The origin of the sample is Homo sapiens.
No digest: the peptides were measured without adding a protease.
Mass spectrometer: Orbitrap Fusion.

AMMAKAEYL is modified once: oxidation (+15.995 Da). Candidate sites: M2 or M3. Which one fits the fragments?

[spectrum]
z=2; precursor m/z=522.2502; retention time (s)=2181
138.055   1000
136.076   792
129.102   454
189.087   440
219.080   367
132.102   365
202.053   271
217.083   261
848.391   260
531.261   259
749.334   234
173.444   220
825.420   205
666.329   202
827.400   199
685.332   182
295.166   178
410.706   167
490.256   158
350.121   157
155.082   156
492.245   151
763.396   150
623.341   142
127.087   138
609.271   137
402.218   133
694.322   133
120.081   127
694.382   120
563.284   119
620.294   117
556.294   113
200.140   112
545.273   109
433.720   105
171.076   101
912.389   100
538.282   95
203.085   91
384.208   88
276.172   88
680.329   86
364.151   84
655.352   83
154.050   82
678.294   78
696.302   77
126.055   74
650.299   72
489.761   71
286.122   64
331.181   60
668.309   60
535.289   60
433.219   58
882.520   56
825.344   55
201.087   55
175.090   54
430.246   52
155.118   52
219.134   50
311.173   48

So it is M2: AM(+15.99)MAKAEYL. For b2 at 219.080 and y7 at 825.420, M2 gives a match and placement on M3 gives none.

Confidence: very high
Fragment annotation:
132.10 → y1
136.08 → Y immonium
155.08 → b2-CH4SO
219.08 → b2
286.12 → b3-CH4SO
295.17 → y2
331.18 → int. MAK
350.12 → b3
402.22 → int. MAKA
556.29 → b6-CH4SO
620.29 → b6
623.34 → y5
685.33 → b7-CH4SO
694.38 → y6
749.33 → b7
825.42 → y7
912.39 → b8
Likely co-fragmented peptide: SEFKAM(+15.99)DSI/2 at m/z 522.24, with b2 217.08, y2 219.13, b3 364.15, b4 492.25, b5 563.28, y6 680.33, b7 825.34, y7 827.40